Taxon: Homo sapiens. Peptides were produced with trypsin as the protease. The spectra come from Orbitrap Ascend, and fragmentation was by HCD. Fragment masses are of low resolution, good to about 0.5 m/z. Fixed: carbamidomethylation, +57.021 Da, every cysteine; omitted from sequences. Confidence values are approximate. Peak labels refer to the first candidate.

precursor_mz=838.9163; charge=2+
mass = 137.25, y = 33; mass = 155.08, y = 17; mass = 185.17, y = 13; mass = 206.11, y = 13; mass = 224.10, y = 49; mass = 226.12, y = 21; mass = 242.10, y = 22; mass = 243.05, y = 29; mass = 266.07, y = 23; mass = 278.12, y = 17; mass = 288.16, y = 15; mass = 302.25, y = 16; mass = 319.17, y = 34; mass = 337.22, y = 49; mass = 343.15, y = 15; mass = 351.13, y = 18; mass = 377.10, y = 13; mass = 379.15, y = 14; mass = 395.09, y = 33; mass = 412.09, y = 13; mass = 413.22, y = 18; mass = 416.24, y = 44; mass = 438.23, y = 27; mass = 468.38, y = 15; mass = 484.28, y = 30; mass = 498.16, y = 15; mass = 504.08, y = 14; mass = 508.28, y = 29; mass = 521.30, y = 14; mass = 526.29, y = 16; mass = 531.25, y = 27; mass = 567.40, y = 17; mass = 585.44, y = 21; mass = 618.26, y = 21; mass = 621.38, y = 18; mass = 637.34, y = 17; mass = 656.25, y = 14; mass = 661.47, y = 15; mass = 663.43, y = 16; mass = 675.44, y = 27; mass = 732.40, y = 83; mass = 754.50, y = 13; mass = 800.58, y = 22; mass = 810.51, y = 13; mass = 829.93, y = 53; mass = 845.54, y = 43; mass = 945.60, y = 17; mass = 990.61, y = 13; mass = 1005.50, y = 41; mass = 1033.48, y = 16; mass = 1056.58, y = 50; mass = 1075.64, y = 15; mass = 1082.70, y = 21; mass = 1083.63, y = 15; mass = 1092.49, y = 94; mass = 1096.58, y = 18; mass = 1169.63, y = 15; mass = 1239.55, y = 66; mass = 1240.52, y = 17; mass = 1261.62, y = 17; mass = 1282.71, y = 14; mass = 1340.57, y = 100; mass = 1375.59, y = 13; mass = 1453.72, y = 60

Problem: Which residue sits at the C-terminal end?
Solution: Lysine, symbol K.

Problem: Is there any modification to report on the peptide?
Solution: Yes, the peptide carries a heavy SILAC label on K2 and a heavy SILAC label on K15.

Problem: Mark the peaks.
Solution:
155.08: y1
302.25: y2
416.24: y3
531.25: y4
618.26: y5
675.44: y6
732.40: y7
845.54: y8
1005.50: y9
1092.49: y10
1239.55: y11
1340.57: y12
1453.72: y13
224.10: b2
337.22: b3
438.23: b4
585.44: b5
945.60: b8
1261.62: b12
1375.59: b13
206.11: b2-H2O
319.17: b3-H2O
567.40: b5-H2O
829.93: p-H2O 2+
1240.52: y11 isotope

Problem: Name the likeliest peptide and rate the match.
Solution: SK[Label:13C(6)15N(2)]LTFSCLGGSDNFK[Label:13C(6)15N(2)]
Confidence in the match: high

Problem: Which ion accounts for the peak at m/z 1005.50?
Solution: The peak at m/z 1005.50 is y9: the last 9 residues (CLGGSDNFK), charge 1+.